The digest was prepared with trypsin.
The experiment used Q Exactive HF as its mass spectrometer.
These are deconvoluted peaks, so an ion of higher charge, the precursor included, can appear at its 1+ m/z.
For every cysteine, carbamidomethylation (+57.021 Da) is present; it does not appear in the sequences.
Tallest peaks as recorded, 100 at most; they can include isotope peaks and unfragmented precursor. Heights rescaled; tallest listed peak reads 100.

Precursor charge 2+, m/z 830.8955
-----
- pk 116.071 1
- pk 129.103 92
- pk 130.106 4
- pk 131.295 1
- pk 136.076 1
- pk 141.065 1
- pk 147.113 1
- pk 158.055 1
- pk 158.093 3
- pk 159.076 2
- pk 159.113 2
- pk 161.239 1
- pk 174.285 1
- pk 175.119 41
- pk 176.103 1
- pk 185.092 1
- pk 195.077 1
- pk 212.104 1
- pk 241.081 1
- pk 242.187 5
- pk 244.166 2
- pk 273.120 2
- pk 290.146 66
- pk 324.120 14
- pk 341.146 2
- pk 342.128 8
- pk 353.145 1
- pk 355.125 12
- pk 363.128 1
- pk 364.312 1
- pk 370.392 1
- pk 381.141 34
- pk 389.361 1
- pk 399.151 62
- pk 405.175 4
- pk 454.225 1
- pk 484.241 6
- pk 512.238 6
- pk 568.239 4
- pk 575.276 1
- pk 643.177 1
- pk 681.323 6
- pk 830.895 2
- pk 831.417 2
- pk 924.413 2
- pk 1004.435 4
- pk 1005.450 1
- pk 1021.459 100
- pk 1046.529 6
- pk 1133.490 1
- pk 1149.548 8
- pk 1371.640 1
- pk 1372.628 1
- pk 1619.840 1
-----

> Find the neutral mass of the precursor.
1659.776 Da, from (m/z − 1.00728) × 2.

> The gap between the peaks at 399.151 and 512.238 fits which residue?
Observed 113.087, residue mass 113.084, matched to leucine or isoleucine (L/I).

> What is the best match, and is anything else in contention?
(pyro)-QETGLKPNELYDDR (near certain, 99%)

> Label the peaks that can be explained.
136.08 immonium Y, 141.07 int TG-H2O, 158.09 y1-NH3, 159.08 int TG, 175.12 y1, 212.10 int PN, 241.08 b2, 242.19 int LK, 273.12 y2-NH3, 290.15 y2, 324.12 b3-H2O, 341.15 int PNE, 342.13 b3, 381.14 b4-H2O, 399.15 b4, 405.18 y3, 484.24 a5, 512.24 b5, 568.24 y4, 575.28 y9++, 681.32 y5, 830.90 precursor++, 924.41 y7, 1004.44 y8-NH3, 1021.46 y8, 1149.55 y9, 1371.64 b12

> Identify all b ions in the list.
b2, b3, b4, b5 and b12.

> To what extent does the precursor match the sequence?
Computed m/z 830.8943, giving +1.5 ppm error.